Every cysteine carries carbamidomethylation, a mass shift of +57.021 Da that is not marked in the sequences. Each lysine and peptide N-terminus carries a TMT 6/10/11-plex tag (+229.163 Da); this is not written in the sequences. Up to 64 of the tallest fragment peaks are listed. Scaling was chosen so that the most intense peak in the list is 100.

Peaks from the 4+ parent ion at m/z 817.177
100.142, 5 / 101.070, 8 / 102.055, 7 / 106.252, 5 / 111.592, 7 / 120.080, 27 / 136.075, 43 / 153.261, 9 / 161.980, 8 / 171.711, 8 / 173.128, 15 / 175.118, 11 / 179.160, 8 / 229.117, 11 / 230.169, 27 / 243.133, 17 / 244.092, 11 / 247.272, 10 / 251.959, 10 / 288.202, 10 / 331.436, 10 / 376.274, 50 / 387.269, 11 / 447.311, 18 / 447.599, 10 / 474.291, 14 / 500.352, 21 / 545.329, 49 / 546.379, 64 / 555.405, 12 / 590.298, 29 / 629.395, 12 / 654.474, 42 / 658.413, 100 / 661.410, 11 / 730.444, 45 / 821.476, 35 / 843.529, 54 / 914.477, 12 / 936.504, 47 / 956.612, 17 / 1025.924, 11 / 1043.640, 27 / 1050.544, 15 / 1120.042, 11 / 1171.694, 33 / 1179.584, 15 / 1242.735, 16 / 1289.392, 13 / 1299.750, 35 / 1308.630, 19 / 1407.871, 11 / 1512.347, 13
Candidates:
1. MIALYDNEEVGSESAQGAQSLLTELVLR: 99%
Modifications: only the fixed ones
Theoretical neutral mass: 3264.6751 Da
Order not shown by the fragments: M1-I2, V10-Q16
Fragment assignments:
175.118 y1
288.202 y2
387.269 y3
500.352 y4
629.395 y5
730.444 y6
843.529 y7
956.612 y8
1043.640 y9
1171.694 y10
1242.735 y11
1299.750 y12
474.291 b2
545.329 b3
658.413 b4
821.476 b5
936.504 b6
1050.544 b7
1179.584 b8
1308.630 b9
229.117 internal EV
243.133 internal EL
244.092 internal NE
101.070 immonium Q
102.055 immonium E
136.075 immonium Y
230.169 tag ion

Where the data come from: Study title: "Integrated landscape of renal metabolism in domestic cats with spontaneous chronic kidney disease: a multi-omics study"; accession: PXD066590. Sample origin: Felis catus. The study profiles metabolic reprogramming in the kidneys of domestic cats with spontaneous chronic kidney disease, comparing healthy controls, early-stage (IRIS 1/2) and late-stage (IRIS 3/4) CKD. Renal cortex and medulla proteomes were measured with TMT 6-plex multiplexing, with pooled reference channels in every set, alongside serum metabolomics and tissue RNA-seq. Recorded for this sample: material: kidney cortex. Protein cleavage by trypsin. The instrument was Orbitrap Fusion Lumos.